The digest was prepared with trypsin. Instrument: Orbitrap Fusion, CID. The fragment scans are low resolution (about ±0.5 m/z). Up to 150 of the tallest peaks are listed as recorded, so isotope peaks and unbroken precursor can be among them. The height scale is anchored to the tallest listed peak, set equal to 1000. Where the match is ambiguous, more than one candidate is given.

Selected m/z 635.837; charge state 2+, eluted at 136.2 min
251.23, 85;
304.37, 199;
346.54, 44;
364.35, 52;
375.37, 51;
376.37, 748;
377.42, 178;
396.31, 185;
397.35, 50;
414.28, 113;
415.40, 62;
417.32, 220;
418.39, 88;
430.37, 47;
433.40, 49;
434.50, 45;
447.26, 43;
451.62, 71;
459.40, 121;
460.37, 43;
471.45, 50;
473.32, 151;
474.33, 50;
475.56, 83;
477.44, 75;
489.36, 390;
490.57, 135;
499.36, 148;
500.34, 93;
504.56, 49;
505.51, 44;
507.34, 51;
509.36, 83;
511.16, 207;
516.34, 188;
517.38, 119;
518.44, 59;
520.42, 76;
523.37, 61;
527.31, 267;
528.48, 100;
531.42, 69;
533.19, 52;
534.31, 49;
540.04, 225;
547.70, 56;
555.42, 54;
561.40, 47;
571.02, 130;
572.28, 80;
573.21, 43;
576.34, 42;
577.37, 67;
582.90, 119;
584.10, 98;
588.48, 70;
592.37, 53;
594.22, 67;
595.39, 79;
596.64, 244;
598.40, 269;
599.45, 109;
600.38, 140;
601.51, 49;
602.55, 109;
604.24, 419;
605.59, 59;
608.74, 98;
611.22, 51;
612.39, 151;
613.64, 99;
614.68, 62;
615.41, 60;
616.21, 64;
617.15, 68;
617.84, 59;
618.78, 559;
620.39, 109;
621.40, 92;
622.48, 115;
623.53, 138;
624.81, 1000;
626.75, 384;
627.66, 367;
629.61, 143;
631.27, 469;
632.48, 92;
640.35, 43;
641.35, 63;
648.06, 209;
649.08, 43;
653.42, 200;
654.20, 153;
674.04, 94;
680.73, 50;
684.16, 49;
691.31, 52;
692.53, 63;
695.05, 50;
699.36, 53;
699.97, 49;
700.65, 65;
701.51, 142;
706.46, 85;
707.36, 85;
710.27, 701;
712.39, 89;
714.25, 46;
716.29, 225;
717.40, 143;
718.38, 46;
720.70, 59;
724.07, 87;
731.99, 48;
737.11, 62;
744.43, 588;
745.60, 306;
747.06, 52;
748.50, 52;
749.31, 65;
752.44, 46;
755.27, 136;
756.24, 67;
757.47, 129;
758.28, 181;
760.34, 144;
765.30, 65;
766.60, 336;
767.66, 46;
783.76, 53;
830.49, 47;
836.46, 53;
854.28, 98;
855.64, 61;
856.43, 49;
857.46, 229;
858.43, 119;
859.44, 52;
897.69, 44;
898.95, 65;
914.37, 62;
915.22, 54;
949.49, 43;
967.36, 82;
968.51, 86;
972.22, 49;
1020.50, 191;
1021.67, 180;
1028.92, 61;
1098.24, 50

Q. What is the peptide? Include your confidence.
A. YSYLLDVLER - confident

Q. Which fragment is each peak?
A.
y2: 304.37
y3: 417.32
y4: 516.34
y5: 631.27
y6: 744.43
y7: 857.46
y8: 1020.50
b2: 251.23
b3: 414.28
b4: 527.31
b5: 640.35
b6: 755.27
b7: 854.28
b8: 967.36
b3-H2O: 396.31
b4-H2O: 509.36
b7-H2O: 836.46
b8-H2O: 949.49
a4 or y4-NH3: 499.36
parent-H2O++: 626.75
b3-H2O iso1: 397.35
y3 iso1: 418.39
b4 iso1: 528.48
y6 iso1: 745.60
b6 iso1: 756.24
y7 iso1: 858.43